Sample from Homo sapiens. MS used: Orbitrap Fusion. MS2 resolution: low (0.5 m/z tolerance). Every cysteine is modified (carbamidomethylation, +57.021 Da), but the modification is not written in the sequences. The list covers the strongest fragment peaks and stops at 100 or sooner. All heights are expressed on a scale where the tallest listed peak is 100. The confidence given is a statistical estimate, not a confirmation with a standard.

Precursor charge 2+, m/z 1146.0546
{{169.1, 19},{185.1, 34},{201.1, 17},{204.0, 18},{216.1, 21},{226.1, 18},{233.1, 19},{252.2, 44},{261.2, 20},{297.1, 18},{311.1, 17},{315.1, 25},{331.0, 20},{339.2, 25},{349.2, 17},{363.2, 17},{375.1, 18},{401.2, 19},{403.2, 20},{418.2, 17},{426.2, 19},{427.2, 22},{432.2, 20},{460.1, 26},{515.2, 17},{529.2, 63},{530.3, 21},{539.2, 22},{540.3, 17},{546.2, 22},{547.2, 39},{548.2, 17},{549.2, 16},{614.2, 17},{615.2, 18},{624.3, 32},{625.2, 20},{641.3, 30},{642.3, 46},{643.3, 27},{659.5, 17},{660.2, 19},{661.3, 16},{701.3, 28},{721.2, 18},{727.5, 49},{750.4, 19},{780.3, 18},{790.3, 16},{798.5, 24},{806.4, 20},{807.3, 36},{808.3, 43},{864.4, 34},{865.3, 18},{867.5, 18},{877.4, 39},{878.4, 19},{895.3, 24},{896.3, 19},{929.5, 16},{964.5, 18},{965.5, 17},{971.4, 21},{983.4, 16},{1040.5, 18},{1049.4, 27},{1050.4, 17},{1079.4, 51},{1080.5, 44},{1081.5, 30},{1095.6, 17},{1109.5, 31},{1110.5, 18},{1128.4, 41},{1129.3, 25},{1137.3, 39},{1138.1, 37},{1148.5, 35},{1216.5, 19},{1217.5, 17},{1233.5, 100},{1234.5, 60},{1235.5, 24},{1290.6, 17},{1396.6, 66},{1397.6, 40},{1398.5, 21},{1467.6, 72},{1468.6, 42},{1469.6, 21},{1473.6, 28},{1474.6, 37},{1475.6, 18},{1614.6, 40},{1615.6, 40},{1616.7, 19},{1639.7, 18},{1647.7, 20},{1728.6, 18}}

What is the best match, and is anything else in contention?
* QSFGGSLFAYSPGGAHGMLSSPK(+8): 99%

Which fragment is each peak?
m/z 216.1: b2
m/z 252.2: y2
m/z 339.2: y3
m/z 363.2: b3
m/z 403.2: b4-NH3
m/z 426.2: y4
m/z 460.1: b5-NH3
m/z 539.2: y5
m/z 546.2: b6-H2O
m/z 547.2: b6-NH3
m/z 548.2: b6-NH3 M+1
m/z 660.2: b7-NH3
m/z 727.5: y7
m/z 806.4: b8-H2O
m/z 807.3: b8-NH3
m/z 808.3: y16^2
m/z 864.4: y8
m/z 865.3: y8 M+1
m/z 867.5: a9
m/z 877.4: b9-H2O
m/z 895.3: b9
m/z 1040.5: b10-H2O
m/z 1049.4: y11
m/z 1050.4: y11 M+1
m/z 1137.3: parent-H2O^2
m/z 1216.5: y13-NH3
m/z 1217.5: y13-NH3 M+1
m/z 1233.5: y13
m/z 1234.5: y13 M+1
m/z 1396.6: y14
m/z 1397.6: y14 M+1
m/z 1467.6: y15
m/z 1468.6: y15 M+1
m/z 1614.6: y16
m/z 1615.6: y16 M+1

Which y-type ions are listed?
y2, y3, y4, y5, y7, y8, y11, y13, y14, y15 and y16.

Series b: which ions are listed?
b2, b3 and b9.

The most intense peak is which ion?
The signal at m/z 1233.5 corresponds to y13, namely the last 13 residues (SPGGAHGMLSSPK), charge 1+.